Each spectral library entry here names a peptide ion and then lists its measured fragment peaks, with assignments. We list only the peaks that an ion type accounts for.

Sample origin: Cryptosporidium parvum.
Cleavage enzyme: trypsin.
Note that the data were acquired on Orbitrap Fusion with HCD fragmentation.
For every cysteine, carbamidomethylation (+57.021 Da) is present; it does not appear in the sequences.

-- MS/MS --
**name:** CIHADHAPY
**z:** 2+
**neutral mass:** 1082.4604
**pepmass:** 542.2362
"m/z","intensidade","atribuição"
"110.07","0.07","H immonium"
"133.04","0.03","a1"
"136.08","0.02","Y immonium"
"209.10","0.03","internal HA"
"246.13","0.16","a2"
"279.13","1.00","y2"
"324.13","0.08","internal HAD"
"350.17","0.06","y3"
"367.65","0.16","b6^2"
"395.17","0.08","internal ADHA"
"403.17","0.06","b7^2"
"405.68","0.04","y7^2"
"411.18","0.10","b3"
"461.19","0.05","internal HADH"
"482.22","0.06","b4"
"597.24","0.14","b5"
"706.31","0.13","a6"
"716.29","0.02","b6-H2O"
"734.30","0.23","b6"
"777.35","0.18","a7"
"787.32","0.04","b7-H2O"
"805.34","0.28","b7"
"810.34","0.07","y7"
Conf.: 99%

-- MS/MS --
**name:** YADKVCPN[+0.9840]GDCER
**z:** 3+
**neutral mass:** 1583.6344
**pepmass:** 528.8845
"m/z","intensidade","atribuição"
"133.04","0.05","C(cam) immonium"
"136.08","1.00","Y immonium"
"175.12","0.05","y1"
"207.11","0.31","a2"
"235.11","0.09","b2"
"244.13","0.08","internal DK"
"343.20","0.09","internal DKV"
"414.23","0.12","internal ADKV"
"424.66","0.14","y7^2"
"464.19","0.15","y3"
"503.23","0.05","internal DKVC"
"577.30","0.04","b5"
"579.22","0.08","y4"
"618.26","0.06","y10^2"
"636.24","0.40","y5"
"675.78","0.10","y11^2"
"711.29","0.11","y12^2"
"734.24","0.05","y6-NH3"
"737.33","0.07","b6"
"751.27","0.46","y6"
"830.31","0.10","y7-H2O"
"831.30","0.06","y7-NH3"
"848.32","0.66","y7"
"990.34","0.04","y8-H2O"
"991.33","0.05","y8-NH3"
"1008.35","0.22","y8"
"1107.42","0.15","y9"
Conf.: 99%